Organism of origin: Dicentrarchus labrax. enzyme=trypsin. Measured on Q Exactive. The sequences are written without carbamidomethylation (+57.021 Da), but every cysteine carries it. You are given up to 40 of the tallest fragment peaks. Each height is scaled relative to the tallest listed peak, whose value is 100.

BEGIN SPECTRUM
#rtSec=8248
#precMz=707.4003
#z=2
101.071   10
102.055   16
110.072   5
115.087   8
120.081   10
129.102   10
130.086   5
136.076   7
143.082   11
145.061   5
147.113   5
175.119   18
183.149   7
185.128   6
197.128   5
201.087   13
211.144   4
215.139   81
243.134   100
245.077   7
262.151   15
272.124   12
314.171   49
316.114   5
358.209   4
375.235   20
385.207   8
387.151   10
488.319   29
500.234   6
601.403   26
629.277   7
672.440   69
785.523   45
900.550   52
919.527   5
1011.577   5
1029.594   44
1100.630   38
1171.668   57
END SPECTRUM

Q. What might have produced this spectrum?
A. LEAAEDIALLLSR
Estimated confidence: 99%

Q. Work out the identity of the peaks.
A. 175.119: y1; 262.151: y2; 375.235: y3; 488.319: y4; 601.403: y5; 672.440: y6; 785.523: y7; 900.550: y8; 1029.594: y9; 1100.630: y10; 1171.668: y11; 243.134: b2; 314.171: b3; 385.207: b4; 629.277: b6; 358.209: y3-NH3; 1011.577: y9-H2O; 215.139: a2; 115.087: internal AA-CO; 143.082: internal AA; 185.128: internal IA; 201.087: internal EA; 245.077: internal ED; 272.124: internal EAA; 316.114: internal AED; 387.151: internal AAED; 102.055: imm(E)

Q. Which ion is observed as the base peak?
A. The peak at m/z 243.134 is b2: the first 2 residues (LE), charge 1+.

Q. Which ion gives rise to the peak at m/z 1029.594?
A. The peak at m/z 1029.594 is y9: the last 9 residues (EDIALLLSR), charge 1+.